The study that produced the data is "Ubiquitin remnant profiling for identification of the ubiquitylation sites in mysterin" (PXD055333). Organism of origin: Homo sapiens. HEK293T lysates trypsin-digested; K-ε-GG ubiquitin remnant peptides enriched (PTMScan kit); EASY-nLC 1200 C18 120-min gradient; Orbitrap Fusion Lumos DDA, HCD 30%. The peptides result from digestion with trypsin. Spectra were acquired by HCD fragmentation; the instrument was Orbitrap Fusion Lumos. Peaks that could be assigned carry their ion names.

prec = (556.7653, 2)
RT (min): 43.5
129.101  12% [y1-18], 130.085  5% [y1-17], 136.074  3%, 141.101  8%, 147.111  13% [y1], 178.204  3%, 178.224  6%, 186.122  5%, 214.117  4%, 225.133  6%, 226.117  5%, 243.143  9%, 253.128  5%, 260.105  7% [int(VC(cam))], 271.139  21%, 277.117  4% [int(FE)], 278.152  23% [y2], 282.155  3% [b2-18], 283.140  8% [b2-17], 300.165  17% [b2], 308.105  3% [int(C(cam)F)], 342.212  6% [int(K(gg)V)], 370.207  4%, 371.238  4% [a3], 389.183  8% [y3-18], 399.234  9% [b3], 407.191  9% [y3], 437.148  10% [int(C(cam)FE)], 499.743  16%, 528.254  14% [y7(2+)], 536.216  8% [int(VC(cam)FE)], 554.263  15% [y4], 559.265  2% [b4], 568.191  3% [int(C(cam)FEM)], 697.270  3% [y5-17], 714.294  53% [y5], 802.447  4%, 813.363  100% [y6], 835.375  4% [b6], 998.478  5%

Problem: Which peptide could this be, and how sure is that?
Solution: {"GK(gg)VC(cam)FEMK": "high, 99%"}

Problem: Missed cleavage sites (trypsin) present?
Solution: There are none.

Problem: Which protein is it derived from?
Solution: Heterogeneous nuclear ribonucleoprotein U (HNRNPU, Q00839), residues 332 to 339.

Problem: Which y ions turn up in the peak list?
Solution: y1, y2, y3, y4, y5, y6 and y7.

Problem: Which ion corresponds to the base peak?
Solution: At m/z 813.363 the ion is y6, which denotes the last 6 residues (VCFEMK), charge 1+.